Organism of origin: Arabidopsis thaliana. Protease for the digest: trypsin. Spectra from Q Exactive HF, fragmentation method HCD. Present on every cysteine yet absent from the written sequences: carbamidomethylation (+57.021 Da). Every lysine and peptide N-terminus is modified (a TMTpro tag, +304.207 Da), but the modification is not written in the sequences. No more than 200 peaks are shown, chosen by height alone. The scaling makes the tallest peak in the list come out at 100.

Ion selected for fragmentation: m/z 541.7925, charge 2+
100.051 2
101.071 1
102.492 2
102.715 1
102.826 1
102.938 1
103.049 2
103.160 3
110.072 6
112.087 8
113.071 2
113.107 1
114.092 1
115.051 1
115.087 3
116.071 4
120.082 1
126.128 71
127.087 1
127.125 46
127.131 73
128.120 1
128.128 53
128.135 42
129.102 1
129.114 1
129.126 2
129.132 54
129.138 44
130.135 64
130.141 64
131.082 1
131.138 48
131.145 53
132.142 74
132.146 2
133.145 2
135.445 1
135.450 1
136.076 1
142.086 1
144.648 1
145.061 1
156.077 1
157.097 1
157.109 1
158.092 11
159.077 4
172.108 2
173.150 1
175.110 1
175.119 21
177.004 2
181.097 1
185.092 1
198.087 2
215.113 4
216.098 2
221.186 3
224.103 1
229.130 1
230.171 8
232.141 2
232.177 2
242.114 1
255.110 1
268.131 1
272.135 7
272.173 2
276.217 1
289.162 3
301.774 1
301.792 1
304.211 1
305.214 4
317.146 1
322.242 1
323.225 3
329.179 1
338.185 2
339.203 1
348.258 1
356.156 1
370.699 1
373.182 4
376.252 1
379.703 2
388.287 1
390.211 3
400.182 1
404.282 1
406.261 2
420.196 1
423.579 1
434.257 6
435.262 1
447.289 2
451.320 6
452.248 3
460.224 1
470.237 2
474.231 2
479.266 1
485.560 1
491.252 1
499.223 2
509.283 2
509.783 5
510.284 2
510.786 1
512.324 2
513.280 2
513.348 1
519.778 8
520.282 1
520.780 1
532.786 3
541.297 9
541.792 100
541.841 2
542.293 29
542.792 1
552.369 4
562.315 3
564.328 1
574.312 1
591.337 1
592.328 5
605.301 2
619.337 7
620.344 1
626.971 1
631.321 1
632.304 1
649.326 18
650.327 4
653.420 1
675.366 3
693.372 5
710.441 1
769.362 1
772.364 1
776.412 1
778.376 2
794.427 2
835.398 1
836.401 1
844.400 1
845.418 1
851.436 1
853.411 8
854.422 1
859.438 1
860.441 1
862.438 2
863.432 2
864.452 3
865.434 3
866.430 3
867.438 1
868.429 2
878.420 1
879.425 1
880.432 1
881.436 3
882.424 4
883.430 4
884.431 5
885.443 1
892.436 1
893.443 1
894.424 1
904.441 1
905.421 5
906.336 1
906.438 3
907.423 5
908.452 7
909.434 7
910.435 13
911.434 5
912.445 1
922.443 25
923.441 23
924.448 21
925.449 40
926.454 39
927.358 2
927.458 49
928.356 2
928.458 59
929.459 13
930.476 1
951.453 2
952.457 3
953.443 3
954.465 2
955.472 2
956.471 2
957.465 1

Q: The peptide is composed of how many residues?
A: It has 8 residues.

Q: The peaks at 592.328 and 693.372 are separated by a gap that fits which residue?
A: A difference of 101.044 is observed; it matches threonine (T), residue mass 101.048.

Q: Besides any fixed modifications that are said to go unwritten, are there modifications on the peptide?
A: No reportable modification.

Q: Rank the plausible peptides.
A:
1) EGTTTGGR	0.99

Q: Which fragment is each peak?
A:
| m/z | ion |
|---|---|
| 112.087 | R-NH3 immonium |
| 126.128 | reporter ion |
| 127.125 | reporter ion |
| 127.131 | reporter ion |
| 128.128 | reporter ion |
| 128.135 | reporter ion |
| 129.114 | R immonium |
| 129.126 | reporter ion |
| 129.132 | reporter ion |
| 129.138 | reporter ion |
| 130.135 | reporter ion |
| 130.141 | reporter ion |
| 131.138 | reporter ion |
| 131.145 | reporter ion |
| 132.142 | reporter ion |
| 132.146 | reporter ion |
| 133.145 | reporter ion |
| 157.109 | y1-H2O |
| 158.092 | y1-NH3 |
| 175.119 | y1 |
| 198.087 | TGG-H2O internal |
| 215.113 | y2-NH3 |
| 216.098 | TGG internal |
| 232.141 | y2 |
| 272.135 | y3-NH3 |
| 289.162 | y3 |
| 305.214 | cleaved tag |
| 317.146 | TTGG internal |
| 373.182 | y4-NH3 |
| 390.211 | y4 |
| 406.261 | a1 |
| 434.257 | b1 |
| 435.262 | b1 isotope |
| 474.231 | y5-NH3 |
| 491.252 | y5 |
| 532.786 | p-H2O++ |
| 541.792 | p++ |
| 542.293 | p++ isotope |
| 542.792 | p++ 2nd isotope |
| 564.328 | a3 |
| 574.312 | b3-H2O |
| 592.328 | b3 |
| 631.321 | y7-H2O |
| 632.304 | y7-NH3 |
| 649.326 | y7 |
| 650.327 | y7 isotope |
| 675.366 | b4-H2O |
| 693.372 | b4 |
| 776.412 | b5-H2O |
| 794.427 | b5 |
| 851.436 | b6 |
| 908.452 | b7 |

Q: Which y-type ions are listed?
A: y1, y2, y3, y4, y5 and y7.

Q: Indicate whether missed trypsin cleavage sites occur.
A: No missed cleavages.

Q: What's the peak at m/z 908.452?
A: The peak at m/z 908.452 is the ion b7, which here means the first 7 residues (EGTTTGG), charge 1+.

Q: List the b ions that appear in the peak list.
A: b1, b3, b4, b5, b6 and b7.